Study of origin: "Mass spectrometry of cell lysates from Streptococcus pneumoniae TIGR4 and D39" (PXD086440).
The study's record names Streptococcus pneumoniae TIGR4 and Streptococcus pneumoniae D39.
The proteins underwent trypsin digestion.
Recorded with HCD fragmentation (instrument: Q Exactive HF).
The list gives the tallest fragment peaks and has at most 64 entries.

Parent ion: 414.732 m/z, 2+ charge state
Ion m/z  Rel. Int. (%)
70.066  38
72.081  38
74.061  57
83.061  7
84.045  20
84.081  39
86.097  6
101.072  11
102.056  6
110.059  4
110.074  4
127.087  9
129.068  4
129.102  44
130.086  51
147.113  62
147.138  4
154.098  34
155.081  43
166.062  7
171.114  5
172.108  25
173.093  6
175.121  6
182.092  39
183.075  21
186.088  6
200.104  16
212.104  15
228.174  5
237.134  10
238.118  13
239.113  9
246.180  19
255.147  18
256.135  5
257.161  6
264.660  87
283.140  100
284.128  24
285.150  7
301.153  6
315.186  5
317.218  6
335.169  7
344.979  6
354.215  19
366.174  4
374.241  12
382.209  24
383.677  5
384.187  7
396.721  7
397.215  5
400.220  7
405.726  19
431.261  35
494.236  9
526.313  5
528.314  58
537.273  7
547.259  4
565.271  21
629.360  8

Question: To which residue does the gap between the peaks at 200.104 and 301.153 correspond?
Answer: The residue mass of threonine (T) is 101.048, which matches the gap of 101.049.

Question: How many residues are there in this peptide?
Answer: Length: 9 residues.

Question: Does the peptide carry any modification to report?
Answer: The answer is no.

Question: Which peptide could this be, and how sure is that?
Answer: QATPGGAVK
Confidence in the match: confident, 99%

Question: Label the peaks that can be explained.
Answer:
y1+ 147.113
y2+ 246.180
y3+ 317.218
y4+ 374.241
y5+ 431.261
y6+ 528.314
y6++ 264.660
y7+ 629.360
y7++ 315.186
b2+ 200.104
b3+ 301.153
y1-H2O+ 129.102
y1-NH3+ 130.086
b2-H2O+ 182.092
b2-NH3+ 183.075
b3-H2O+ 283.140
b3-NH3+ 284.128
b6-H2O+ 494.236
b7-H2O+ 565.271
a1+ 101.072
a2+ 172.108
prec-H2O++ 405.726
internal PG-CO 127.087
internal PG 155.081
internal AV 171.114
internal AT 173.093
internal GGA 186.088
internal PGG 212.104
internal PGGAV 382.209
immonium P 70.066
immonium V 72.081
immonium T 74.061
immonium Q-NH3 84.045
immonium K-NH3 84.081

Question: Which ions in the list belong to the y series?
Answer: y1, y2, y3, y4, y5, y6 and y7.

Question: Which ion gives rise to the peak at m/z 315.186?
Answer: Peak at m/z 315.186, assigned y7++: the last 7 residues (TPGGAVK), charge 2+.

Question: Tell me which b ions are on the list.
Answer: b2 and b3.

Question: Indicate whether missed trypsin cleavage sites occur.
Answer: Zero.